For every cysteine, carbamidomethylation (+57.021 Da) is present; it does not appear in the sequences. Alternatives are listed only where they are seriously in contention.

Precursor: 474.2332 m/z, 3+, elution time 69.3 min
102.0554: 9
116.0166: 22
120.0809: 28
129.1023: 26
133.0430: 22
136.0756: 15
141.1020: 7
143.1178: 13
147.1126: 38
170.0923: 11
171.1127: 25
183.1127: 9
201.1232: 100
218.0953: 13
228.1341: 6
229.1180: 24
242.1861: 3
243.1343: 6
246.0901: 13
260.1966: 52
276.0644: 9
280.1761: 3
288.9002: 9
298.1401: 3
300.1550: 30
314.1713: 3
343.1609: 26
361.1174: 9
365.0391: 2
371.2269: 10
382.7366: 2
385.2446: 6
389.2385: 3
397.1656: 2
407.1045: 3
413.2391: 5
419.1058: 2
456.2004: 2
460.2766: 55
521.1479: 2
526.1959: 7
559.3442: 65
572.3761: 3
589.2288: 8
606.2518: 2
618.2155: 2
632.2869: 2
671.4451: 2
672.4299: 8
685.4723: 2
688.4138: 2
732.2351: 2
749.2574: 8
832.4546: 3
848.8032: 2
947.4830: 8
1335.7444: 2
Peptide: DLNMDCIVAEIK
How sure: almost certain, 99%
Alternative assignments: n/a
Modified residues: only the fixed ones; Calculated monoisotopic mass: 1419.6738 Da; Error: +2.8 ppm; Backbone bonds with an ion: 10 of 11
Assignments: 102.0554 Imm-E | 129.1023 y(1)-H2O | 133.0430 Imm-C(cam) | 143.1178 internal VA-CO | 147.1126 y(1) | 171.1127 internal VA | 201.1232 a(2) | 218.0953 internal NM-CO | 228.1341 internal LN | 229.1180 b(2) | 242.1861 y(2)-H2O | 243.1343 internal EI | 246.0901 internal NM | 260.1966 y(2) | 276.0644 internal DC | 280.1761 y(5)++ | 300.1550 internal VAE | 314.1713 internal AEI | 343.1609 b(3) | 361.1174 internal NMD | 371.2269 y(3)-H2O | 389.2385 y(3) | 407.1045 internal MDC | 413.2391 internal IVAE | 460.2766 y(4) | 521.1479 internal NMDC | 559.3442 y(5) | 589.2288 b(5) | 672.4299 y(6) | 732.2351 b(6)-NH3 | 749.2574 b(6) | 832.4546 y(7) | 947.4830 y(8)

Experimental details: The sample comes from Capra hircus. The sample: material: rumen fluid. Protein cleavage by trypsin. Analysis was carried out on Q Exactive HF.